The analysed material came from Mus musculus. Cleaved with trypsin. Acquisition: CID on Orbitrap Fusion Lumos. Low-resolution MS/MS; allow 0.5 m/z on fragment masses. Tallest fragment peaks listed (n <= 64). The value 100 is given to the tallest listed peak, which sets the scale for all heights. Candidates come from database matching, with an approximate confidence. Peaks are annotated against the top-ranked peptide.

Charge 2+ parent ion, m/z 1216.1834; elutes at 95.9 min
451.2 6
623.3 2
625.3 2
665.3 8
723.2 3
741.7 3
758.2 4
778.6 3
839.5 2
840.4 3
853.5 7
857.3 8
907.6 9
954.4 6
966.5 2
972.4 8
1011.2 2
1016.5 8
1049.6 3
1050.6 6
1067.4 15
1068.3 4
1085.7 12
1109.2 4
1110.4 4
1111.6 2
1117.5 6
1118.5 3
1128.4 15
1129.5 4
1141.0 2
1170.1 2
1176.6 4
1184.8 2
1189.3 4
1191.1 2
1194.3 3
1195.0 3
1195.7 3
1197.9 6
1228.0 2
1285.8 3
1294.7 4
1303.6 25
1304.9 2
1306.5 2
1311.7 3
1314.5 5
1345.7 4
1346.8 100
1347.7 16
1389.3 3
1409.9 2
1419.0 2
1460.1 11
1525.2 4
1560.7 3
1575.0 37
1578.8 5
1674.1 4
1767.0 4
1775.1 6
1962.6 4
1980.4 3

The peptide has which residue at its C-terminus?
Residue: lysine (K).

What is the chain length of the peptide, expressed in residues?
Residue count: 19.

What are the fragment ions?
451.2 y1, 665.3 y3, 778.6 y4, 907.6 y5, 1346.8 y9, 1460.1 y10, 1575.0 y11, 1674.1 y12, 1775.1 y13, 1109.2 y17 2+, 758.2 b7, 857.3 b8, 972.4 b9, 1085.7 b10, 1311.7 b12, 1767.0 b16, 839.5 b8-H2O, 840.4 b8-NH3, 954.4 b9-H2O, 1067.4 b10-H2O, 1294.7 b12-NH3, 1068.3 b10-H2O M+1, 1347.7 y9 M+1

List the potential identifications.
TILSNQTVDIPENVEITLK[+304.2071] - near certain